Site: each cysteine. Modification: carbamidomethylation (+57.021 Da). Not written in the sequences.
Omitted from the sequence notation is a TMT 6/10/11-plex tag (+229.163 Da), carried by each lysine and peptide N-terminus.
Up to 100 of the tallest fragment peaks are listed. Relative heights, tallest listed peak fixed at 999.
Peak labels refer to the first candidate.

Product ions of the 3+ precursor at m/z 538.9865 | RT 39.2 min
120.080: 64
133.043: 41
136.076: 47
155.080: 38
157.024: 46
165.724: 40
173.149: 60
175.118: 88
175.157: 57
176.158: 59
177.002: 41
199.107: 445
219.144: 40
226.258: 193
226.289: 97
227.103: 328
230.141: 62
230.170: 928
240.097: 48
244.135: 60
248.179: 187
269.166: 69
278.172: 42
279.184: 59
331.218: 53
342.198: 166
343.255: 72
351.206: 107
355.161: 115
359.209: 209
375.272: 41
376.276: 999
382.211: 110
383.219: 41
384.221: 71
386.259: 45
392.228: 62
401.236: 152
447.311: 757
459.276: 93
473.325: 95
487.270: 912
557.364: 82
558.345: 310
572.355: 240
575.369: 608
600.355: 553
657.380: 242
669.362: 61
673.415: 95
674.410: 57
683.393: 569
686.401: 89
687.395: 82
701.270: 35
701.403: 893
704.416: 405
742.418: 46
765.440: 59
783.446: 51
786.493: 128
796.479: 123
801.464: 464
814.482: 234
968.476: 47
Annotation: 199.107 is PE-CO internal, 227.103 is PE internal, 230.170 is cleaved tag, 331.218 is a1, 355.161 is PEQ internal, 359.209 is b1, 376.276 is y1, 392.228 is y5-H2O^2, 401.236 is y5^2, 447.311 is y2, 459.276 is a2, 487.270 is b2, 557.364 is y3-H2O, 558.345 is y3-NH3, 572.355 is a3, 575.369 is y3, 600.355 is b3, 683.393 is b4-H2O, 686.401 is y4-H2O, 687.395 is y4-NH3, 701.403 is b4, 704.416 is y4, 783.446 is y5-H2O, 786.493 is a5, 796.479 is b5-H2O, 801.464 is y5, 814.482 is b5
Leading candidate: EQITLPEQAK - 0.99
Mods: only the fixed ones
Theoretical neutral mass: 1613.9394 Da
Matched intensity: 78%
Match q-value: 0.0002
Organism: Homo sapiens
Residues the ladder does not order: none

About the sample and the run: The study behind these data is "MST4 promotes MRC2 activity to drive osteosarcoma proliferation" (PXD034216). The sample was prepared from Homo sapiens. Sample details: strain: SaOS-2; material: osteosarcoma cells; tmt mix: MST4 overexpression and empty vector control, three replicates each. Digestion: trypsin. Run on Orbitrap Fusion, fragmented with HCD.